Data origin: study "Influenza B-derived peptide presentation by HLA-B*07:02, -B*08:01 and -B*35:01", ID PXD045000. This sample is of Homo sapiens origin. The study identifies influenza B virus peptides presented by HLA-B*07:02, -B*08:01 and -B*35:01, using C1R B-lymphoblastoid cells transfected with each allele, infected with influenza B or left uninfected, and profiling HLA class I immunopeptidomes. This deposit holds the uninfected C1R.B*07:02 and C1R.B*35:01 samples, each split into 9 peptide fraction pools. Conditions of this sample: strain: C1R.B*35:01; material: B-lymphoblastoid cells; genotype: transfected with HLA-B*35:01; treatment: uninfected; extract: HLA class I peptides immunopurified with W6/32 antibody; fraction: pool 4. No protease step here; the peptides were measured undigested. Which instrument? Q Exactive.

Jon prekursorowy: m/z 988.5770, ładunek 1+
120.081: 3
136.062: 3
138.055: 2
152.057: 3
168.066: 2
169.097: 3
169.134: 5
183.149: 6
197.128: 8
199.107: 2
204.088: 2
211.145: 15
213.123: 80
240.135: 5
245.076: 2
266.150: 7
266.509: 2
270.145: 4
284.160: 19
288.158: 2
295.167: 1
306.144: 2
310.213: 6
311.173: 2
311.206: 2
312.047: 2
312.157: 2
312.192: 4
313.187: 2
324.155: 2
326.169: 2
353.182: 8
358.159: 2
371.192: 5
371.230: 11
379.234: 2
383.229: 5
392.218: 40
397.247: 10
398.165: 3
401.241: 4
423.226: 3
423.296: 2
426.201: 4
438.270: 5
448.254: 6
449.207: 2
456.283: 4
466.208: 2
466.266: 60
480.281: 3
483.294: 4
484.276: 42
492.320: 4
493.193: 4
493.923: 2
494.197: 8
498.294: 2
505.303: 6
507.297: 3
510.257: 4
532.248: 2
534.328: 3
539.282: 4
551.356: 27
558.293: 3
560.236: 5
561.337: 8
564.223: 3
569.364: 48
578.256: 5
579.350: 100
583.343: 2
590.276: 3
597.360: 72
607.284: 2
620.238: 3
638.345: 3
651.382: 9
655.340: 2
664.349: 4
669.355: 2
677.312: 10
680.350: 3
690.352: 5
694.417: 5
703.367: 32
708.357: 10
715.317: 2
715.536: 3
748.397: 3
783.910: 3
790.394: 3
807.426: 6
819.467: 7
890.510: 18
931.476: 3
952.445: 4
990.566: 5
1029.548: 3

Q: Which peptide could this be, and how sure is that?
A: LPVSSIPIY - 0.99

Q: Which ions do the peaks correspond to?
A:
169.13	int. PV-28
183.15	a2
197.13	int. PV
211.15	b2
266.15	int. PVS-18
270.15	int. SSI-18
284.16	int. PVS
288.16	int. SSI
295.17	y2
310.21	b3
371.19	int. PVSS
379.23	b4-18
392.22	y3
397.25	b4
456.28	a5
466.27	b5-18
484.28	b5
505.30	y4
569.36	a6
579.35	b6-18
597.36	b6
694.42	b7

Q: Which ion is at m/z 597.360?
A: m/z 597.360 = b6; the first 6 residues (LPVSSI), charge 1+.

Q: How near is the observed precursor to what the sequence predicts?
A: Against the calculated m/z of 988.5714, the error is +5.7 ppm.

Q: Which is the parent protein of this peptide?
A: NGFI-A-binding protein 1 (NAB1, Q13506), residues 89 to 97.

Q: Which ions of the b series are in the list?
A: b2, b3, b4, b5, b6 and b7.